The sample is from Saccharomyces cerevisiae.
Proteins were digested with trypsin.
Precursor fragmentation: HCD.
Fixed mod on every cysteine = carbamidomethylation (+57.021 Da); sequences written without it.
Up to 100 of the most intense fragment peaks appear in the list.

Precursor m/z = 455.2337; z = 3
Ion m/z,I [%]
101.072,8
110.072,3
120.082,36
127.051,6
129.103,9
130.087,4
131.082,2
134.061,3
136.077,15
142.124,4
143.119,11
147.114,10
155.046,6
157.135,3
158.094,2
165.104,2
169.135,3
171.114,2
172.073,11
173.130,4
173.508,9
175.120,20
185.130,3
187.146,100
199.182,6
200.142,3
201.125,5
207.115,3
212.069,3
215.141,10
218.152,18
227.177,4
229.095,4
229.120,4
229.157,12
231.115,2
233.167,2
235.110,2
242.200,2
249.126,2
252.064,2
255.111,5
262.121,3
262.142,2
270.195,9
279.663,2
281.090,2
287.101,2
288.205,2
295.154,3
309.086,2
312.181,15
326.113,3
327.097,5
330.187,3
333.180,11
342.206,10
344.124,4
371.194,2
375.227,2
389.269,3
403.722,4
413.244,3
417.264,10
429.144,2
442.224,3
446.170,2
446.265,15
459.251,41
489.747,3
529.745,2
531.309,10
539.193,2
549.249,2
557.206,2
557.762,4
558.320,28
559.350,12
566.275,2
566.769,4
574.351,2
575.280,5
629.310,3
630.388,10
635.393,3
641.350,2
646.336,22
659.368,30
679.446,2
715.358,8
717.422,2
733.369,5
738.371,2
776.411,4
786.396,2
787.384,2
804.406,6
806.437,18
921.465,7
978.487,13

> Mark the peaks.
110.07 is Imm-H; 120.08 is Imm-F; 143.12 is int(LG-CO); 158.09 is y1-NH3; 171.11 is int(LG); 172.07 is int(GN); 173.13 is int(TV-CO); 175.12 is y1; 187.15 is a2; 201.13 is int(TV); 215.14 is b2; 229.10 is int(GNG); 231.12 is int(FT-H2O); 249.13 is int(FT); 279.66 is y4²⁺; 287.10 is int(NGD); 295.15 is y2-NH3; 312.18 is y2; 330.19 is y5²⁺; 344.12 is int(GNGD); 403.72 is y6²⁺; 442.22 is y3-NH3; 459.25 is y3; 489.75 is y8²⁺; 558.32 is y4; 566.28 is y10-H2O²⁺; 566.77 is y10-NH3²⁺; 575.28 is y10²⁺; 659.37 is y5; 806.44 is y6; 921.47 is y7; 978.49 is y8

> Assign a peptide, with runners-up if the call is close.
TLGNGDFTVFHR (near certain)

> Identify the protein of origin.
Pyruvate decarboxylase isozyme 2 (PDC5, P16467), residues 116 to 127 (other genes whose proteins hold it: 3).